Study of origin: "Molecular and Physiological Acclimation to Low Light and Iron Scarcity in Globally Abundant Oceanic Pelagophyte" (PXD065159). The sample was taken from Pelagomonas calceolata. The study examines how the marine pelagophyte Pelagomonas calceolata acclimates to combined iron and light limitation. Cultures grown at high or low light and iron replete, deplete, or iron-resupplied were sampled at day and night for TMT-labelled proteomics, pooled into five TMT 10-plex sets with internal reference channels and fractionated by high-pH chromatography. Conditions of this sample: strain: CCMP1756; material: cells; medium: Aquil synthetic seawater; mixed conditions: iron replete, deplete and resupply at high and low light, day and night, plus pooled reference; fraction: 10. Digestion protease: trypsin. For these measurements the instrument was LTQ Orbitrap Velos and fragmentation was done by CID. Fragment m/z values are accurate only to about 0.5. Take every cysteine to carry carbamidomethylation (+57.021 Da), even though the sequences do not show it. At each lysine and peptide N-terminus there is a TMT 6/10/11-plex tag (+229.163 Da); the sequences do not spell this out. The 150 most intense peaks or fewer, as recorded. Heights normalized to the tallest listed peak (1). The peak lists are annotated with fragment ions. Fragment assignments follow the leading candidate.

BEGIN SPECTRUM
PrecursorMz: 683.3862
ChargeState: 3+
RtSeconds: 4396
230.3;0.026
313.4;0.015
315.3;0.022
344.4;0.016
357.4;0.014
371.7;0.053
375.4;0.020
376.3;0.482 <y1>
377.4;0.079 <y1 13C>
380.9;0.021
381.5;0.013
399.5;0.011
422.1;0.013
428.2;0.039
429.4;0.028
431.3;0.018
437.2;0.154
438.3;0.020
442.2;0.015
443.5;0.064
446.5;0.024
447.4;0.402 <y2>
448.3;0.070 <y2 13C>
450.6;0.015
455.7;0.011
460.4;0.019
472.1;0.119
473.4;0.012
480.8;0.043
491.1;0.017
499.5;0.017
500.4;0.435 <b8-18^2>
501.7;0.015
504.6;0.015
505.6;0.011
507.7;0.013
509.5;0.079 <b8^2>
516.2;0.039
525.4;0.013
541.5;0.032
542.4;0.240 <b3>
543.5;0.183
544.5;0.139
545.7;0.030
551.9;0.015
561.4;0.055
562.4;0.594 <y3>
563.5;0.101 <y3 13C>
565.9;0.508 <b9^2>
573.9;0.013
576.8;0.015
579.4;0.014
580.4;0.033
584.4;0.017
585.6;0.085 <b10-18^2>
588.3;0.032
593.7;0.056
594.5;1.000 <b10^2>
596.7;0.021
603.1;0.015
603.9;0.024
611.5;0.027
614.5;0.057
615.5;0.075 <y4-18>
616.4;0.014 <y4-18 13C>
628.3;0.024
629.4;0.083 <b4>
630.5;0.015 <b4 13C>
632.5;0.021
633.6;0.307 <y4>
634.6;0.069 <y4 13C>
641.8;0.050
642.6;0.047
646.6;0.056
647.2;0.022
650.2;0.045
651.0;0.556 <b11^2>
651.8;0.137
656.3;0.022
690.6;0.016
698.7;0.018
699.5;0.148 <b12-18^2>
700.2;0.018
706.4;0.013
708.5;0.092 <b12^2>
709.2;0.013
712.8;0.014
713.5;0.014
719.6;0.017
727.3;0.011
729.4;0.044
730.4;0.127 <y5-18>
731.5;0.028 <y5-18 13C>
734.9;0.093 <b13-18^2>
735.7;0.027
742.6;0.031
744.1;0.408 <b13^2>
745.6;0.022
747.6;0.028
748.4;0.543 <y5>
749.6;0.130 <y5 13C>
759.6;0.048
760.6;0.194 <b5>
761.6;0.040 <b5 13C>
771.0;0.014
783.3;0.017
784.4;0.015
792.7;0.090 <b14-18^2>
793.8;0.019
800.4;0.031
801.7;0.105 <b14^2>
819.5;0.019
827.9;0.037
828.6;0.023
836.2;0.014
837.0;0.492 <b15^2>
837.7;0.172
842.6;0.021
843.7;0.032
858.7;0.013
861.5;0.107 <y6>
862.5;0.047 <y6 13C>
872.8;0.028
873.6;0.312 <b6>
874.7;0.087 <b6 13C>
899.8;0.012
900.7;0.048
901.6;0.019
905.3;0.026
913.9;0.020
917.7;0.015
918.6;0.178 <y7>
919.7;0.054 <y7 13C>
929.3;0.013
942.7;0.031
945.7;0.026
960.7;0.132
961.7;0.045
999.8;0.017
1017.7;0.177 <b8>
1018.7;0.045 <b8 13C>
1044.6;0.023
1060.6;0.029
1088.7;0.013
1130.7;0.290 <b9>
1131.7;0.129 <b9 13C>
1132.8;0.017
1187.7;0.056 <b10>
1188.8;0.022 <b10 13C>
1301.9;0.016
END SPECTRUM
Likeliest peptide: NVVSMLSGLGLDADAK, 0.99
Mods: only the fixed ones; Formula: C83[13C]8H156N20[15N]2O28S; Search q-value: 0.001; Protein: Large ribosomal subunit protein uL4c (PECAL_1P05970, A0A8J2S401); Protein positions: 173-188; Organism: Pelagomonas calceolata; Order taken from the database: N1-V3, S7-G8